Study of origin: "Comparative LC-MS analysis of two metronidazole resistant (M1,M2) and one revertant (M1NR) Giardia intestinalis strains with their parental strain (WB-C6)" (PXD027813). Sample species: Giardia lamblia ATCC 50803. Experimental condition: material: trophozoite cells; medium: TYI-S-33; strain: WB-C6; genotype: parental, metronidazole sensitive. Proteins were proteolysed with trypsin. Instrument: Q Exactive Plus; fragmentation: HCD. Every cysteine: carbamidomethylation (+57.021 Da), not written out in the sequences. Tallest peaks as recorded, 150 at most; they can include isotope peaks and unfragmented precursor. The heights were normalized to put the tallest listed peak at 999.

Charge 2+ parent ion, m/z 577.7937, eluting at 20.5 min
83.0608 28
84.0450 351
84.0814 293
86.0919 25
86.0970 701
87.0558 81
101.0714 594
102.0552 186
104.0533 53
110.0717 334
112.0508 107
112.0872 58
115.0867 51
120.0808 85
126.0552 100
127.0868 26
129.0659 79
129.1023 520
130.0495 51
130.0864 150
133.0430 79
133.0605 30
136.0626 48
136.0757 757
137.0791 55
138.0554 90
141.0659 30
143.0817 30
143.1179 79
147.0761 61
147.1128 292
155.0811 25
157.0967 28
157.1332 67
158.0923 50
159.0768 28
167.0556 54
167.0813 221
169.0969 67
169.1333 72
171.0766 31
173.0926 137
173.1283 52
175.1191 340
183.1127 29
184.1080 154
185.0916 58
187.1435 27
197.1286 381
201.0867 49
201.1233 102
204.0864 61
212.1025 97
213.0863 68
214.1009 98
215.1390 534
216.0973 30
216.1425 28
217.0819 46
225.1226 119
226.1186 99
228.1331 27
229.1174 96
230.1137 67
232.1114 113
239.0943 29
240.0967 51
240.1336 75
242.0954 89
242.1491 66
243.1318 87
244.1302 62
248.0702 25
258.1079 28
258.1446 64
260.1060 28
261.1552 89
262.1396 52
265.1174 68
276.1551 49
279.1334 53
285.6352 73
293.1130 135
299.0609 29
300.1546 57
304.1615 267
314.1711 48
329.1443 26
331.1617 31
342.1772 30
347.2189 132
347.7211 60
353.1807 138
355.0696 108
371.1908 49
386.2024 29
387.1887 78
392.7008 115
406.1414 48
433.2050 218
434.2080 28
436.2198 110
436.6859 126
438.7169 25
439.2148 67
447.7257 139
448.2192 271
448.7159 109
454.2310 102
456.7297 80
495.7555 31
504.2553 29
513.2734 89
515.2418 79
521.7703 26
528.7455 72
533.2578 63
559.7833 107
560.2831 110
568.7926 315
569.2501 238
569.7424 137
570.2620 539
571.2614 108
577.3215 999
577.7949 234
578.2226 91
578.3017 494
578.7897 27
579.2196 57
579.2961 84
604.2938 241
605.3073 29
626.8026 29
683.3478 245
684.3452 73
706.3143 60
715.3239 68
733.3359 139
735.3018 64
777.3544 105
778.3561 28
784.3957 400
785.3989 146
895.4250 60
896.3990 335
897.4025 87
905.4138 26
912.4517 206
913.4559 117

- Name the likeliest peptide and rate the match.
  ELQTLHEER
Chance of being right: 99%
Other contenders: nothing close

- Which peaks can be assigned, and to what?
  84.0450 imm. E-H2O | 86.0970 imm. L/I | 101.0714 imm. Q | 102.0552 a1 | 110.0717 imm. H | 112.0872 imm. R-NH3 | 158.0923 y1-NH3 | 175.1191 y1 | 215.1390 a2 | 216.1425 a2 iso1 | 225.1226 b2-H2O | 243.1318 b2 | 285.6352 y4^2+ | 304.1615 y2 | 342.1772 y5^2+ | 353.1807 b3-H2O | 371.1908 b3 | 392.7008 y6^2+ | 433.2050 y3 | 434.2080 y3 iso1 | 447.7257 y7-H2O^2+ | 448.2192 y7-NH3^2+ | 454.2310 b4-H2O | 456.7297 y7^2+ | 513.2734 y8^2+ | 568.7926 p-H2O^2+ | 570.2620 y4 | 571.2614 y4 iso1 | 577.7949 p^2+ | 683.3478 y5 | 684.3452 y5 iso1 | 784.3957 y6 | 785.3989 y6 iso1 | 895.4250 y7-NH3 | 912.4517 y7 | 913.4559 y7 iso1
Apparently also in the isolation window: QMYEAEQEK, charge 2, m/z 578.25; its peaks: 147.1128 y1 | 260.1060 b2 | 276.1551 y2 | 533.2578 y4 | 604.2938 y5 | 733.3359 y6 | 896.3990 y7